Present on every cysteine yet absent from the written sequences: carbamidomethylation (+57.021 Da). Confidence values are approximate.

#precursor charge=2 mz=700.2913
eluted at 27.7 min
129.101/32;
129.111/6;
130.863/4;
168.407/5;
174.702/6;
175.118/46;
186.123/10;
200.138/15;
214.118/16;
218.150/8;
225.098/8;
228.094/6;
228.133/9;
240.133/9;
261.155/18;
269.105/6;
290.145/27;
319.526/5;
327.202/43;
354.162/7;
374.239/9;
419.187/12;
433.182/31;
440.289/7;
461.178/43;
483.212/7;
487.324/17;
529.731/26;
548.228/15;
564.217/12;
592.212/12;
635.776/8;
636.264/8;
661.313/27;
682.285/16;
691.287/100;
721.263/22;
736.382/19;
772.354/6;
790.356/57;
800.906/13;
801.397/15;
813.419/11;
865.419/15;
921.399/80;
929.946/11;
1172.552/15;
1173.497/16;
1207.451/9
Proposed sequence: EPDHMELEEDR
Certainty: 0.99
Modified residues: none; Elemental formula: C56H86N16O24S; Precursor mass error: -2.9 ppm; Bonds covered: 9 of 10; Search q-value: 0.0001; Source protein: Proton-coupled zinc antiporter SLC30A1 (SLC30A1, Q9Y6M5); Species: Homo sapiens; Observed mass: 1398.568 Da
Marked peaks:
129.101/32 n/a;
129.111/6 n/a;
130.863/4 n/a;
168.407/5 n/a;
174.702/6 n/a;
175.118/46 y1+;
186.123/10 n/a;
200.138/15 n/a;
214.118/16 n/a;
218.150/8 n/a;
225.098/8 n/a;
228.094/6 n/a;
228.133/9 n/a;
240.133/9 n/a;
261.155/18 n/a;
269.105/6 internal HM;
290.145/27 y2+;
319.526/5 n/a;
327.202/43 n/a;
354.162/7 n/a;
374.239/9 n/a;
419.187/12 y3+;
433.182/31 n/a;
440.289/7 n/a;
461.178/43 b4-H2O+;
483.212/7 n/a;
487.324/17 n/a;
529.731/26 y8++;
548.228/15 y4+;
564.217/12 n/a;
592.212/12 b5-H2O+;
635.776/8 y10++;
636.264/8 n/a;
661.313/27 y5+;
682.285/16 n/a;
691.287/100 precursor-H2O++;
721.263/22 b6-H2O+;
736.382/19 n/a;
772.354/6 n/a;
790.356/57 y6+;
800.906/13 n/a;
801.397/15 n/a;
813.419/11 n/a;
865.419/15 n/a;
921.399/80 y7+;
929.946/11 n/a;
1172.552/15 n/a;
1173.497/16 n/a;
1207.451/9 b10-H2O+

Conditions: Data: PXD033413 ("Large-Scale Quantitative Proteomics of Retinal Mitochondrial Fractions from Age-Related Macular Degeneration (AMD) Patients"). Organism of origin: Homo sapiens. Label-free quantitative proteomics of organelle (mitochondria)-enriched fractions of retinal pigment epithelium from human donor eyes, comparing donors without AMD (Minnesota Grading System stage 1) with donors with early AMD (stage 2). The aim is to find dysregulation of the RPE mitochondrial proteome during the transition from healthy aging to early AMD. Experimental condition: material: retinal pigment epithelium, organelle-enriched fraction; clinical group: early AMD (Minnesota Grading System stage 2). The proteins were cleaved with trypsin. The spectra were recorded on Orbitrap Fusion Lumos.